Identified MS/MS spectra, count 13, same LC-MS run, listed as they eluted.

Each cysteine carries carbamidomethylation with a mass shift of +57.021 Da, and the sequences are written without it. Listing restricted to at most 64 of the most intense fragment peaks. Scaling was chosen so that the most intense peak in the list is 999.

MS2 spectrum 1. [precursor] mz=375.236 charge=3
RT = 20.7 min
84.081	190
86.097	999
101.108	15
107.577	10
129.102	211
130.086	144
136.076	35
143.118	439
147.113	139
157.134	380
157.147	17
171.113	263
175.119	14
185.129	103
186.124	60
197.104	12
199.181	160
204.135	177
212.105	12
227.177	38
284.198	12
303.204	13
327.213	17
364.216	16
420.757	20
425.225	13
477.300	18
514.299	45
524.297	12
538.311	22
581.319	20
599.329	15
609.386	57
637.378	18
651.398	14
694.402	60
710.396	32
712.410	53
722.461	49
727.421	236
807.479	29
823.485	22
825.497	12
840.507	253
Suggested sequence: VAILGRPNVGK
Confidence: very strong
Intensity explained: 90%
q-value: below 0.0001
Fragment ions: y1 +K 147.113, y2 +G 204.135, y3 +V 303.204, y5 +PN 514.299, y7 +GR 727.421, y7^2+ 364.216, y8 +L 840.507, y8^2+ 420.757, y9^2+ +I 477.300, b2 +VA 171.113, b3 +I 284.198, y1-H2O 129.102, y1-NH3 130.086, y2-H2O 186.124, y7-NH3 710.396, y8-NH3 823.485, a2 143.118, internal-AI-CO 157.134, internal-AI 185.129, internal-IL-CO 199.181, internal-PN 212.105, internal-IL 227.177, internal-LGR 327.213, internal-GRPN 425.225, Imm-K-NH3 84.081, Imm-L/I 86.097, Imm-K 101.108

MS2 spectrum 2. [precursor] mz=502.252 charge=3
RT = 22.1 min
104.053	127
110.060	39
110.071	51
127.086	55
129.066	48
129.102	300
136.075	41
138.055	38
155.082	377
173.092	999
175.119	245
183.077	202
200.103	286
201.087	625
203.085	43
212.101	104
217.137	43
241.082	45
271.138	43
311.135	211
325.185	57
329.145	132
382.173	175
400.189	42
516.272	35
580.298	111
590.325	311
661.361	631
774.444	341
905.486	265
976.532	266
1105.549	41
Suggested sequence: AEEAQAMIASEAKR
Confidence: very strong
Intensity explained: 75%
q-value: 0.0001
Fragment ions: y1 +R 175.119, y5 590.325, y6 +A 661.361, y7 +I 774.444, y8 +M 905.486, y9 +A 976.532, b2 +AE 201.087, b2-H2O 183.077, a2 173.092, internal-AQ 200.103, internal-AM 203.085, internal-AQA 271.138, internal-EAQ-H2O 311.135, internal-EAQ 329.145, Imm-M 104.053

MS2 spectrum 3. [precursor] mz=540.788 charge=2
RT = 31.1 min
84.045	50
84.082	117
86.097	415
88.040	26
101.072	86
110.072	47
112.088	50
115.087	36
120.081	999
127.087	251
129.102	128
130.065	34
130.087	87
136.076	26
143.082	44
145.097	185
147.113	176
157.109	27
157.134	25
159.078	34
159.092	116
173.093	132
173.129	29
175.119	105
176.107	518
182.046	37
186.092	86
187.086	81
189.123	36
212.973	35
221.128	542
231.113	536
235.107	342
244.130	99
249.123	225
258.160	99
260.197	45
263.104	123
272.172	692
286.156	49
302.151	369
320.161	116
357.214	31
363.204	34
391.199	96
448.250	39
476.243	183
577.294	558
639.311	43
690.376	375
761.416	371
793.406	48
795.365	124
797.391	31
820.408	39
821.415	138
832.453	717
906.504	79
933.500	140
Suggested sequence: FTAALTATRE
Confidence: very strong
Intensity explained: 60%
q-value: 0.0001
Fragment ions: y4 476.243, y5 +T 577.294, y6 +L 690.376, y7 +A 761.416, y8 +A 832.453, b2 +FT 249.123, b3 +A 320.161, b4 +A 391.199, b2-H2O 231.113, b3-H2O 302.151, a2 221.128, a4 363.204, internal-AA-CO 115.087, internal-AA 143.082, internal-TA-CO 145.097, internal-TA 173.093, internal-TAA 244.130, internal-TAAL 357.214, Imm-E-H2O 84.045, Imm-L/I 86.097, Imm-R-NH3 112.088, Imm-F 120.081

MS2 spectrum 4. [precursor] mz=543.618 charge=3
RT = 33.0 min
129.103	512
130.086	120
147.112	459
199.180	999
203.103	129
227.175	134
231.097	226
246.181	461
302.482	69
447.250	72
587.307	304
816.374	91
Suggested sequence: LITENDDKLPEDVK
Confidence: strong
Intensity explained: 94%
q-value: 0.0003
Fragment ions: y1 +K 147.112, y2 +V 246.181, y5 +PED 587.307, b2 +LI 227.175, y1-H2O 129.103, y1-NH3 130.086, a2 199.180, internal-TE-CO 203.103, internal-TE 231.097

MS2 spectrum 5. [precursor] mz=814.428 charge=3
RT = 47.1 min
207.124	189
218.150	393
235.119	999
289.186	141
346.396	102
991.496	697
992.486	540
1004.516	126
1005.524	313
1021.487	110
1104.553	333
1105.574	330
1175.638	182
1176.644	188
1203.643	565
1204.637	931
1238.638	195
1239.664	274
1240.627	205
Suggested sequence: VREAGVYSEIVPHTATAEEIAAK
Confidence: strong
Intensity explained: 41%
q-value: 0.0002
Protein: Glutamine-hydrolyzing GMP synthase (guaA, A0ACD4B9A3)
Residues: 29-51
Fragment ions: y2 +AK 218.150, y3 +A 289.186, y10 1004.516, y12 +PH 1238.638, b9 991.496, b10 +I 1104.553, b11 +V 1203.643, a11 1175.638, a11 M+1 1176.644

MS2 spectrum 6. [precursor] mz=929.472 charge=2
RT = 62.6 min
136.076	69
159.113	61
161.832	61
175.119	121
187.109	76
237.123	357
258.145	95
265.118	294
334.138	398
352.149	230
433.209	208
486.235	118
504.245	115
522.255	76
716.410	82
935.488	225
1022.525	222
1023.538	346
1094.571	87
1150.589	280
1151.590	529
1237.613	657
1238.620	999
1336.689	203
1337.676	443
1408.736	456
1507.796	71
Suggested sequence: TYSVAVSGASGYAGGEILR
Confidence: strong
Intensity explained: 68%
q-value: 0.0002
Protein: N-acetyl-gamma-glutamyl-phosphate reductase (argC, A0ACD4BA41)
Residues: 2-20
Fragment ions: y1 +R 175.119, y9 935.488, y10 +S 1022.525, y12 +GA 1150.589, y13 +S 1237.613, y14 +V 1336.689, b2 +TY 265.118, b3 +S 352.149, b5 +VA 522.255, b3-H2O 334.138, b4-H2O 433.209, b5-H2O 504.245, a2 237.123, internal-SV-CO 159.113, internal-SV 187.109, internal-SVA 258.145, Imm-Y 136.076, y13 M+1 1238.620

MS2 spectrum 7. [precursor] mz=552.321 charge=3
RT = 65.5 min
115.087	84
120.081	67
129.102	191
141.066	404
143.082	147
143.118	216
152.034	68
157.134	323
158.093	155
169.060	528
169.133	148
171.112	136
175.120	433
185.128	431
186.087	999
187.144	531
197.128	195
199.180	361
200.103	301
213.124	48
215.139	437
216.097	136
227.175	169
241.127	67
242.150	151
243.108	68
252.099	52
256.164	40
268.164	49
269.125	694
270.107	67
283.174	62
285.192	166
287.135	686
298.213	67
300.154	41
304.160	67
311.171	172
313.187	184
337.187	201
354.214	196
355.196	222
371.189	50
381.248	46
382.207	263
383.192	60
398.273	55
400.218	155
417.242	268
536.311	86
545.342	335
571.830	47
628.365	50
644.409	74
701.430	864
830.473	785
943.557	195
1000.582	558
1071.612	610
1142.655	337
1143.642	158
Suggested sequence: ANTLIAAGLEGVKLER
Confidence: very strong
Intensity explained: 85%
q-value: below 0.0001
Fragment ions: y1 +R 175.120, y2 +E 304.160, y3 +L 417.242, y4 +K 545.342, y5 +V 644.409, y6 +G 701.430, y7 +E 830.473, y8 +L 943.557, y9 +G 1000.582, y10 +A 1071.612, y10^2+ 536.311, y11 +A 1142.655, y11^2+ 571.830, y12^2+ +I 628.365, b2 +AN 186.087, b3 +T 287.135, b4 +L 400.218, b2-NH3 169.060, b3-H2O 269.125, b3-NH3 270.107, b4-H2O 382.207, b4-NH3 383.192, a2 158.093, internal-AA-CO 115.087, internal-AA 143.082, internal-GL-CO 143.118, internal-IA-CO 157.134, internal-GL 171.112, internal-IA 185.128, internal-TL-CO 187.144, internal-TL-H2O 197.128, internal-LI-CO 199.180, internal-AAG 200.103, internal-TL 215.139, internal-NT 216.097, internal-LI 227.175, internal-AGL 242.150, internal-IAA 256.164, internal-GVK 285.192, internal-LIA 298.213, internal-GLE 300.154, internal-IAAG 313.187, internal-GVKL 398.273

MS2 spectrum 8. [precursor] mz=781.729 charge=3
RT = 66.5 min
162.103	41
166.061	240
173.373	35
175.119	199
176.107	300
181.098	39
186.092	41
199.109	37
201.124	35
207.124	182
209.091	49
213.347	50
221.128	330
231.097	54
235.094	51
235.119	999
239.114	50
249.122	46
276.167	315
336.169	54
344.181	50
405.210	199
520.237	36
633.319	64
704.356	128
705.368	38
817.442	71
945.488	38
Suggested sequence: FTPHTIVDREAMQLALDETR
Confidence: strong
Intensity explained: 38%
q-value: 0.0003
Fragment ions: y1 +R 175.119, y2 +T 276.167, y3 +E 405.210, y4 +D 520.237, y5 +L 633.319, y6 +A 704.356, y7 +L 817.442, b2 +FT 249.122, a2 221.128, internal-TPH 336.169

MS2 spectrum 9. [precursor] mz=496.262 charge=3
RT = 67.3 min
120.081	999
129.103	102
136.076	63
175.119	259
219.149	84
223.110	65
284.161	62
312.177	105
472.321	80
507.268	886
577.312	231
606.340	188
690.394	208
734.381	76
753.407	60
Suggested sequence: TKFVEEFVGQFR
Confidence: strong
Intensity explained: 71%
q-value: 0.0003
Fragment ions: y1 +R 175.119, y4 +GQF 507.268, y5 +V 606.340, y6 +F 753.407, b6 734.381, Imm-F 120.081

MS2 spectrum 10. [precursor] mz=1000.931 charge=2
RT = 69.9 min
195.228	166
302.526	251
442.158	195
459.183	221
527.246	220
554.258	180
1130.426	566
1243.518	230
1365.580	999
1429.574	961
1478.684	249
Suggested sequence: SEGNAIWLDADM(+15.99)CSPYR
Confidence: strong
Intensity explained: 79%
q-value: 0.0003
Protein: Tyrosine--tRNA ligase (tyrS, A0AAD3ZYT3)
Residues: 250-266
Fragment ions: y9 1130.426, y10 +L 1243.518, y11 +W 1429.574, b5 459.183, y11-CH4SO 1365.580, b5-NH3 442.158, b6-H2O 554.258

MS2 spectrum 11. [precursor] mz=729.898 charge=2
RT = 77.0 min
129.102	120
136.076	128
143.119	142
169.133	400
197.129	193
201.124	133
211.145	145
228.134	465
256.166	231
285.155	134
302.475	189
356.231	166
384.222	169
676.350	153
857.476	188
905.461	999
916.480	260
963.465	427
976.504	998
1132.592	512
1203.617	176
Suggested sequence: VGVAGVAGTAAFPWR
Confidence: strong
Intensity explained: 65%
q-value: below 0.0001
Fragment ions: y5 676.350, y8 +GTA 905.461, y9 +A 976.504, y11 +GV 1132.592, y12 +A 1203.617, b3 +VGV 256.166, b5 +AG 384.222, a2 129.102, a5 356.231, internal-GVA 228.134, internal-GVAG 285.155

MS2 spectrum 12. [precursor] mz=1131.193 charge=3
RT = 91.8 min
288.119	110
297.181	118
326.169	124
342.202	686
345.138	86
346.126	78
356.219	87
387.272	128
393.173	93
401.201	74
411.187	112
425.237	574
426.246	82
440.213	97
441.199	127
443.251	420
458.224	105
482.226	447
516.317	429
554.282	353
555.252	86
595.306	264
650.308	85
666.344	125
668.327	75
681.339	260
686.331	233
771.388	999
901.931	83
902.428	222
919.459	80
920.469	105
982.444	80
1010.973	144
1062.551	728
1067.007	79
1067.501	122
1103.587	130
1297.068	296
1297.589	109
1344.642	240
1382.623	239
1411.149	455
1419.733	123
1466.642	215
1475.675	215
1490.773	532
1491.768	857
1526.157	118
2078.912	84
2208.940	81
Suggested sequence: DILTEGGLTEDDLGCPASWPSDSSTRDELVR
Confidence: strong
Intensity explained: 45%
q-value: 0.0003
Fragment ions: y3 +LVR 387.272, y4 +E 516.317, y9 1062.551, y12^2+ +PSD 681.339, y16^2+ 901.931, y19^2+ +LGC 1067.007, y23^2+ 1297.068, b3 +DIL 342.202, b4 +T 443.251, b7 +EGG 686.331, y12-NH3 1344.642, y27-NH3^2+ 1466.642, b4-H2O 425.237, b5-H2O 554.282, b7-H2O 668.327, internal-TEG 288.119, internal-TEGG 345.138, internal-TED 346.126, internal-LTEG 401.201, y19^2+ M+1 1067.501
Further peaks fit a co-eluting peptide: KGWDYGVIALSTQAPPSEALAS [z=2] - y8 771.388, b10 1103.587, b13 1419.733, b14 1490.773

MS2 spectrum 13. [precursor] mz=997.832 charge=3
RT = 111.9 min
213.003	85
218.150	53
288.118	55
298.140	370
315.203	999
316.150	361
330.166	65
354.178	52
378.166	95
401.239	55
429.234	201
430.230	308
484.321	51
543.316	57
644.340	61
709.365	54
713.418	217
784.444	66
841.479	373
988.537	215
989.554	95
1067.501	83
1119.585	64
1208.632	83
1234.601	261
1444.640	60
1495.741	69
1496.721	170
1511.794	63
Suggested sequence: VSELPAGQGLNAATGEYVDMFGAGIIDPAK
Confidence: strong
Intensity explained: 88%
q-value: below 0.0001
Fragment ions: y2 +AK 218.150, y3 +P 315.203, y4 +D 430.230, y5 +I 543.316, y7 +GI 713.418, y8 +A 784.444, y9 +G 841.479, y10 +F 988.537, y11 +M 1119.585, y12 +D 1234.601, y14 +YV 1496.721, b3 +VSE 316.150, b4 +L 429.234, b13 1208.632, b16 +TGE 1495.741, b3-H2O 298.140, a4 401.239, internal-TGE 288.118, internal-SEL 330.166, internal-PAGQ 354.178, internal-YVD 378.166

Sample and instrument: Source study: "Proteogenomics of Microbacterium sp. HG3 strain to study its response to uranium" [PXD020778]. The sample material stems from Microbacterium sp. The study examines the proteome of Microbacterium sp. HG3 exposed to 10 µM uranyl nitrate compared with unexposed control cultures. Samples were taken 30 min, 4 h and 24 h after exposure, and spectra were searched against a protein database derived from the strain's complete genome. Conditions of this sample: strain: HG3. Digestion protease: trypsin. Spectrometer: Q Exactive HF.